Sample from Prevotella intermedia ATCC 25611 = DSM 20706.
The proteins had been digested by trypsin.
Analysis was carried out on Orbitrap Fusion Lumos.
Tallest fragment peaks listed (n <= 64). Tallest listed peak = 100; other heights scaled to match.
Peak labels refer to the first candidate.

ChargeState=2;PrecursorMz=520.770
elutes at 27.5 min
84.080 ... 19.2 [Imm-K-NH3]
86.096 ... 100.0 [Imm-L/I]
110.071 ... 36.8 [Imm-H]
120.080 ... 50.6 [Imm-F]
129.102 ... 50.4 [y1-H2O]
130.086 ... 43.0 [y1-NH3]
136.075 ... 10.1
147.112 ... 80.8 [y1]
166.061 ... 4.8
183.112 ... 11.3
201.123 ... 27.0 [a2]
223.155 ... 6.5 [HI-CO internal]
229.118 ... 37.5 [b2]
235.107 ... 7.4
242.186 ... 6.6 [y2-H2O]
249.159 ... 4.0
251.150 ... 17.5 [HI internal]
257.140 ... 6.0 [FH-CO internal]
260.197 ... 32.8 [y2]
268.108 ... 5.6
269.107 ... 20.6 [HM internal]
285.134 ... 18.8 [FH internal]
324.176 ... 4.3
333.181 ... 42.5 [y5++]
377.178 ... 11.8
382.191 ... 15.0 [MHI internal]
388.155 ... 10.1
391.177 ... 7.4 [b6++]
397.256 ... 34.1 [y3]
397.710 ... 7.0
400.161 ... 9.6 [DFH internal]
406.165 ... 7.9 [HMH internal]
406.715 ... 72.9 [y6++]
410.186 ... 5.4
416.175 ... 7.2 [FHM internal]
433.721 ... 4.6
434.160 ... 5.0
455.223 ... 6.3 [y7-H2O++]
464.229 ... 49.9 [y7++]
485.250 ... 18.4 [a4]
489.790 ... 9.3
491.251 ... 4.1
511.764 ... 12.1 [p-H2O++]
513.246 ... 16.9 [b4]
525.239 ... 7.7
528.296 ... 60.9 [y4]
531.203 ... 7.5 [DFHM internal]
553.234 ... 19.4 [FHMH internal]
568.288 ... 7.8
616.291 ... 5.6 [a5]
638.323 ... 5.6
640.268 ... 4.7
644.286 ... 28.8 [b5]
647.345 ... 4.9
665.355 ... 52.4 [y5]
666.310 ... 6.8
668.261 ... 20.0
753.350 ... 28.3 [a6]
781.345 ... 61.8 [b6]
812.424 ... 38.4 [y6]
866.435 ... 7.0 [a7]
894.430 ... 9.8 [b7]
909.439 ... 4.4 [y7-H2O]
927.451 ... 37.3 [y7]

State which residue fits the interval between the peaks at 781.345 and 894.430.
The gap is 113.085, which matches leucine or isoleucine (L/I), residue mass 113.084.

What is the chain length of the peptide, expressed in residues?
8 residues long.

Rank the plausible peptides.
LDFHMHIK, 0.99

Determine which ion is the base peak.
m/z 86.096 is identified as Imm-L/I, representing the immonium ion of leucine or isoleucine.

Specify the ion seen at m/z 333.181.
The signal at m/z 333.181 corresponds to y5++, namely the last 5 residues (HMHIK), charge 2+.

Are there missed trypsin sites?
No missed sites.

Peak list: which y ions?
y1, y2, y3, y4, y5, y6 and y7.